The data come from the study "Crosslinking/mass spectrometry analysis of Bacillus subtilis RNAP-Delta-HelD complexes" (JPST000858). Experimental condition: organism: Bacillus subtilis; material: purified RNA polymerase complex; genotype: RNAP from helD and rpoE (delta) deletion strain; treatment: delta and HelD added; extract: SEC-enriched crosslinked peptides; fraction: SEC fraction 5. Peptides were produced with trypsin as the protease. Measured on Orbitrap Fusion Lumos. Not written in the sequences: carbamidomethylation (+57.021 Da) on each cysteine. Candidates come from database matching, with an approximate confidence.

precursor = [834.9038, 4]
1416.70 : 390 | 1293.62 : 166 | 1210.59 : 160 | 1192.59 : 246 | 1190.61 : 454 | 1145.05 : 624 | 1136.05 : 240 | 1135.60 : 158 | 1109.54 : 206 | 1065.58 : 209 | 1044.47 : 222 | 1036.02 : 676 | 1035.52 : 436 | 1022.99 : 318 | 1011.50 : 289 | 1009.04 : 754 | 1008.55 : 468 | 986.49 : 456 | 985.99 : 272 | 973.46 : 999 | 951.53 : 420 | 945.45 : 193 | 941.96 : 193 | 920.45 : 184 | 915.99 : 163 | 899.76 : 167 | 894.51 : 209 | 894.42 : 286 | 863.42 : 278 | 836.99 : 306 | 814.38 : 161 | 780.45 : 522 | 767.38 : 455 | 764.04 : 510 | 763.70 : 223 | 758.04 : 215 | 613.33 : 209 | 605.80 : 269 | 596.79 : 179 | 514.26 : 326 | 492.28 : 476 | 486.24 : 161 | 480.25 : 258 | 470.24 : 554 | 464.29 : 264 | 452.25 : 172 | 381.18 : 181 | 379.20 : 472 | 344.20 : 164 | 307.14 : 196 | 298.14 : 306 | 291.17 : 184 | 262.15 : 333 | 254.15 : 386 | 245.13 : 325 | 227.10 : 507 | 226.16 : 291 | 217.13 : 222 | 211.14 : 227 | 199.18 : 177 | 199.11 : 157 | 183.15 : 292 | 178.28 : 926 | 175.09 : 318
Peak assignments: 254.15 a3; 298.14 int PEA; 307.14 y2; 344.20 int PFV; 379.20 b4; 464.29 a5; 470.24 int PLMQ; 492.28 b5; 763.70 y22³⁺; 764.04 y22³⁺+i; 894.42 y17²⁺; 920.45 y9; 973.46 y19²⁺; 1022.99 y20²⁺; 1136.05 y22-H2O²⁺; 1145.05 y22²⁺; 1293.62 y25²⁺
Candidate peptides:
1. (-17.03)-QAVPLMQPEAPFVGTGM(+15.99)EYVSGKDSGAAVICK (0.90)
PTMs: cyclisation to pyroglutamate on the N-terminus and oxidation on M17
Molecular formula: C146H230N36O47S3
Calculated monoisotopic mass: 3335.5876 Da
Intensity explained: 31%
Backbone bonds with an ion: 9 of 31
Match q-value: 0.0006
Measured neutral mass: 3335.586 Da
Order not shown by the fragments: Q1-P4, M6-Q7, P8-A10, P11-F12, G14-T15, G16-K23, D24-I30, C31-K32